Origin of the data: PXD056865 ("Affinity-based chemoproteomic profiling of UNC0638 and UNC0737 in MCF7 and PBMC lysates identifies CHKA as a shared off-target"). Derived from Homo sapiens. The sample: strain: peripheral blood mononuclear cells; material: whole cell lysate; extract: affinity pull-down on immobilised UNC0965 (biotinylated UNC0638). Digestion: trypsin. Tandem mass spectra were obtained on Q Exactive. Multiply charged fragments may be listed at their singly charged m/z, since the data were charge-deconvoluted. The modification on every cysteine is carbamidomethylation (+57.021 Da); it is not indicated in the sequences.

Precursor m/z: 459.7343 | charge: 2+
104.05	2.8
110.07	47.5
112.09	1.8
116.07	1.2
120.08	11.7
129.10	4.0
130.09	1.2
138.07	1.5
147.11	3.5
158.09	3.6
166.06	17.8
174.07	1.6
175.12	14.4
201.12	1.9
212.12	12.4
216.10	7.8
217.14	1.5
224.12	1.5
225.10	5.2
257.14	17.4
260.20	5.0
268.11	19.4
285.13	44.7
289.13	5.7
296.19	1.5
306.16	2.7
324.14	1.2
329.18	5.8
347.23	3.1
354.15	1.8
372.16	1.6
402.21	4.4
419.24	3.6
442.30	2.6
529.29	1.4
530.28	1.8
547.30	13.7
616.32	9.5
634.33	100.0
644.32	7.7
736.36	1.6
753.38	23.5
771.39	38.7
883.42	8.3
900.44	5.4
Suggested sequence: FHSQLMR, very strong, 99%
Elemental formula: C40H63N13O10S
Error: -0.1 ppm
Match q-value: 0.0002
Source protein: Signal recognition particle 9 kDa protein (SRP9, P49458)
Residues: 65-71
Neutral mass: 917.454 Da
Marked peaks: 175.12 -> y1, 306.16 -> y2, 419.24 -> y3, 547.30 -> y4, 634.33 -> y5, 771.39 -> y6, 285.13 -> b2, 372.16 -> b3, 158.09 -> y1-17, 289.13 -> y2-17, 402.21 -> y3-17, 529.29 -> y4-18, 530.28 -> y4-17, 616.32 -> y5-18, 753.38 -> y6-18, 354.15 -> b3-18, 257.14 -> a2, 216.10 -> internal SQ, 225.10 -> internal HS, 329.18 -> internal SQL, 104.05 -> imm M, 110.07 -> imm H, 112.09 -> imm R-17, 120.08 -> imm F